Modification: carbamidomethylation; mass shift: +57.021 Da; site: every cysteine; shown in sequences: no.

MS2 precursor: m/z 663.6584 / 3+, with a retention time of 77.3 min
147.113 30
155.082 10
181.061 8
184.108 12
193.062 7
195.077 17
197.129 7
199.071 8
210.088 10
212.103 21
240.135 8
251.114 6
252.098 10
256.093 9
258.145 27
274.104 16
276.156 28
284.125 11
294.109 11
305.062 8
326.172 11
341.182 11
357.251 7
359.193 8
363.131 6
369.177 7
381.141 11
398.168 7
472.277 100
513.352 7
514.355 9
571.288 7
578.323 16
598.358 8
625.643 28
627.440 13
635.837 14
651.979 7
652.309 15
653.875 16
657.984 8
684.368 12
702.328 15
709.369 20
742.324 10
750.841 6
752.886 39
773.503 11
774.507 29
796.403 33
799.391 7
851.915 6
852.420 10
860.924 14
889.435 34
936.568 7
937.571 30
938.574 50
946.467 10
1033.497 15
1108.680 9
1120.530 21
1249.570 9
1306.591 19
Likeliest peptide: NPGESSFDLADRLDPVEK (prob. 0.99)
Error: +2.3 ppm
Explained intensity: 56%
Backbone bonds with an ion: 11 of 17
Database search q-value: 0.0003
Organism: Mus musculus
Observed mass: 1987.953 Da
Specificity: one end was not made by the enzyme
What each peak is: 472.277 is y4, 752.886 is y13 2+, 889.435 is y16 2+, 796.403 is y14 2+, 147.113 is y1, 625.643 is y17 3+, 276.156 is y2, 258.145 is y2-H2O, 212.103 is b2, 709.369 is y12 2+, 195.077 is b2-NH3, 578.323 is y10 2+, 274.104 is int GES, 635.837 is y11 2+, 860.924 is y15 2+, 184.108 is a2, 284.125 is int PGE, 326.172 is int LDP, 381.141 is b4-NH3, 252.098 is b3-NH3, 852.420 is y15-H2O 2+ isotope, 155.082 is int PG, 256.093 is int GES-H2O, 657.984 is precursor-NH3 3+, 197.129 is int PV, 398.168 is b4, 750.841 is b14-NH3 2+, 851.915 is y15-H2O 2+, 251.114 is b3-H2O

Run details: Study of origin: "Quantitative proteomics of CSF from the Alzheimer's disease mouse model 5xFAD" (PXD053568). The sample analysed here came from Mus musculus. Experimental condition: material: cerebrospinal fluid. Cleaved with trypsin. The spectra come from Q Exactive HF, and fragmentation was by HCD.